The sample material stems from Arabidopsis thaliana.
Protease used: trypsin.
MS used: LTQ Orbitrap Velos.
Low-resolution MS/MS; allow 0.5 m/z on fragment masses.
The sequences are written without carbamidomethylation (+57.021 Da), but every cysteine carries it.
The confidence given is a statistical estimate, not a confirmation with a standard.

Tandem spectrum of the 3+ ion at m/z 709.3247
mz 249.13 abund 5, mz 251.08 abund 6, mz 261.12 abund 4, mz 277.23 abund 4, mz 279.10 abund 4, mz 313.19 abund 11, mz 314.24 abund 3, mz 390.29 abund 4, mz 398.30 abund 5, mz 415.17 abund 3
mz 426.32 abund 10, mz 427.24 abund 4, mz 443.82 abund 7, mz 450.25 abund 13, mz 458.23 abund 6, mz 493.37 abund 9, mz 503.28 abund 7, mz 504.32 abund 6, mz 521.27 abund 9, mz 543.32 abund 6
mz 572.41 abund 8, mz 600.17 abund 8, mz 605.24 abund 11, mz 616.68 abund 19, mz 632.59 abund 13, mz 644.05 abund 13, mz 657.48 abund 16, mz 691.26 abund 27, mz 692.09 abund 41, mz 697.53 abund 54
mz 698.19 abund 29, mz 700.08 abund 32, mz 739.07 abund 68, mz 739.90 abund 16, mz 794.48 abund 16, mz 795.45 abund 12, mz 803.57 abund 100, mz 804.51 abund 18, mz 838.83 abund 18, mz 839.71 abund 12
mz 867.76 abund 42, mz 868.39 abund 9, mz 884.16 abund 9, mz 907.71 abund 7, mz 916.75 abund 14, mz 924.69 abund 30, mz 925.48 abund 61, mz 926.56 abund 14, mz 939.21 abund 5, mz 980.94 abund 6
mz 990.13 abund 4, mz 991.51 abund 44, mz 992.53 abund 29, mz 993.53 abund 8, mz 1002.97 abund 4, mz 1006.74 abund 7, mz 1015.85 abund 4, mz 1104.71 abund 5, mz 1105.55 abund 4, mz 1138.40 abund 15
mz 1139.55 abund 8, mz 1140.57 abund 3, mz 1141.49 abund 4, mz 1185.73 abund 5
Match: [Formyl]-SYNGAEYNDVVGKEPNWR (50%); or S[Formyl]YNGAEYNDVVGKEPNWR (35%)
Localization is not certain.
Neutral mass: 2124.952 Da
Assigned peaks (first sequence):
y4+: 572.41
y7++: 443.82
y11++: 657.48
y12++: 739.07
y13++: 803.57
y14++: 838.83
y15++: 867.76
y16++: 924.69
y16+++: 616.68
b2+: 279.10
b4+: 450.25
b5+: 521.27
b10+: 1141.49
y3-NH3+: 458.23
y7-H2O+: 868.39
y13-H2O++: 794.48
b5-H2O+: 503.28
a2+: 251.08